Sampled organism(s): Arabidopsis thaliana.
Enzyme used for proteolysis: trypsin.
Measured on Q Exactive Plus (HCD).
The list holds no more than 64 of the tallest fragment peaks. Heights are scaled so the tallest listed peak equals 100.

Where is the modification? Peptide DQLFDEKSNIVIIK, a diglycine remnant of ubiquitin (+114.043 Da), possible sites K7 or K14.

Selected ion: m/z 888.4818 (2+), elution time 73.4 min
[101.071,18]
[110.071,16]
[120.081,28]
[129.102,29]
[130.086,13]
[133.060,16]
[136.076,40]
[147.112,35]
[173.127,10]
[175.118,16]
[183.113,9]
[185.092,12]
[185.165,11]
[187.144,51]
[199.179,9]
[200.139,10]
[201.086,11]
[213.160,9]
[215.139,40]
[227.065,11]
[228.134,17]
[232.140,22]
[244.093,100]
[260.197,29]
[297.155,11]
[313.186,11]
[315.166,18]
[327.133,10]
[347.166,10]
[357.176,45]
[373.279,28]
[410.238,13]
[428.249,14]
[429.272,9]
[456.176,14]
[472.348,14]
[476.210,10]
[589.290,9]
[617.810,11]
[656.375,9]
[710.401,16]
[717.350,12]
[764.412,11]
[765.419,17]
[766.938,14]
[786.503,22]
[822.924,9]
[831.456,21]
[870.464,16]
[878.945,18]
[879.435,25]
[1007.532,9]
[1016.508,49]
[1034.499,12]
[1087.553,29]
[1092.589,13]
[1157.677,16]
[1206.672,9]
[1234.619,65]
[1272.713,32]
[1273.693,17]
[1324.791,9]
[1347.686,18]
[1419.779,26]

The modification must be on K7, not on K14, to fit y1 at 147.112, y2 at 260.197 and y3 at 373.279. The location is K7: DQLFDEK(gg)SNIVIIK.

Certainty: confident
Ion assignments: 101.071 is imm. Q | 120.081 is imm. F | 129.102 is y1-H2O | 130.086 is y1-NH3 | 147.112 is y1 | 227.065 is b2-NH3 | 244.093 is b2 | 260.197 is y2 | 297.155 is SNI-H2O internal | 315.166 is SNI internal | 357.176 is b3 | 373.279 is y3 | 472.348 is y4 | 710.401 is y11(2+) | 766.938 is y12(2+) | 786.503 is y7 | 1157.677 is y9 | 1272.713 is y10 | 1419.779 is y11